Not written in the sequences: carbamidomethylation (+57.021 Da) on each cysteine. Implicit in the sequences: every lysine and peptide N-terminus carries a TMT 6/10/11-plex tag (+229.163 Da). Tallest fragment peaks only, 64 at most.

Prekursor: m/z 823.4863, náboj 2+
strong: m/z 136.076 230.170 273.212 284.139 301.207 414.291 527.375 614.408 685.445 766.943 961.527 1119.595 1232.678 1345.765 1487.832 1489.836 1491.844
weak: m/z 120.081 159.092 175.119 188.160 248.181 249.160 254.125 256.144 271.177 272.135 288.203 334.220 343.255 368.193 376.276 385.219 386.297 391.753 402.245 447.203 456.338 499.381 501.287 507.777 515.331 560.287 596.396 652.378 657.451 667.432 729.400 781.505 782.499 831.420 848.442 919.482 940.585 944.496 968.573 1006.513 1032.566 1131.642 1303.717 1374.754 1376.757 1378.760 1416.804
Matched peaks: imm. Y 136.076, imm. W 159.092, whole tag 230.170, PW-CO internal 256.144, y2-NH3 271.177, a1 273.212, PW internal 284.139, y2 288.203, b1 301.207, y3-NH3 385.219, a2 386.297, y3 402.245, b2 414.291, PWY internal 447.203, a3 499.381, y4 515.331, b3 527.375, PWYL internal 560.287, b4-H2O 596.396, b4 614.408, a5 657.451, b5-H2O 667.432, b5 685.445, b6 782.499, a7 940.585, y7-NH3 944.496, y7 961.527, b7 968.573, y8 1032.566, y9 1119.595, b8 1131.642, y10 1232.678, y11 1345.765
Peptide candidates:
* ALLSAPWYLNRI [99%]
PTMs: only the fixed ones | Intensity explained: 64% | From protein: Beta-hexosaminidase subunit alpha (HEXA, P06865) | Protein's organism: Homo sapiens | Measured neutral mass: 1644.958 Da

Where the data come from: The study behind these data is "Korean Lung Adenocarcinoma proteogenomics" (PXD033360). Sample: Homo sapiens. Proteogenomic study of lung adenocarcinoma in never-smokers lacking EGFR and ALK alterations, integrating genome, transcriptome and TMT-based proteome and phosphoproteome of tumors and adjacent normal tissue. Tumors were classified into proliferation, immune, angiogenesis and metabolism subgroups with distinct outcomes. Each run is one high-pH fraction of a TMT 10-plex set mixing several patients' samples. Sample details: material: lung tissue; clinical group: never-smoker lung adenocarcinoma without EGFR or ALK alteration; extract: tryptic peptides, high-pH reversed-phase fraction, global proteome; fraction: 10. The peptides result from digestion with trypsin. Acquisition: HCD on Q Exactive.